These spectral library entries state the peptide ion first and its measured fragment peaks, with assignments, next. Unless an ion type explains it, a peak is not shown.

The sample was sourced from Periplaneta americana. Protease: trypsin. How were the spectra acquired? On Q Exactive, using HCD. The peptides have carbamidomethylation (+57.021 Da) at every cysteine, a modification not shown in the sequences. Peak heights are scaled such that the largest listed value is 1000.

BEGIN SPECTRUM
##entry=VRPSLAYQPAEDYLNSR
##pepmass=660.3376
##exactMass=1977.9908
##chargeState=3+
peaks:
101.071 / 139 [immonium Q]
136.076 / 928 [immonium Y]
141.103 / 88 [internal-PA-CO]
169.097 / 109 [internal-PA]
175.119 / 56 [y1]
239.151 / 99 [b2-NH3]
256.178 / 84 [b2]
262.151 / 105 [y2]
292.129 / 112 [internal-YQ]
298.141 / 67 [internal-PAE]
312.695 / 65 [b6^2]
376.194 / 69 [y3]
394.227 / 62 [b7^2]
413.165 / 57 [internal-PAED]
458.259 / 53 [b8^2]
489.277 / 77 [y4]
525.351 / 28 [a5]
532.755 / 224 [y9^2]
553.346 / 152 [b5]
587.776 / 68 [y10-H2O^2]
624.383 / 1000 [b6]
652.343 / 268 [y5]
759.452 / 136 [a7]
767.370 / 193 [y6]
787.448 / 384 [b7]
887.511 / 141 [a8]
896.412 / 284 [y7]
915.506 / 423 [b8]
967.448 / 184 [y8]
1047.479 / 23 [y9-NH3]
1064.501 / 917 [y9]
END SPECTRUM
Certainty: secure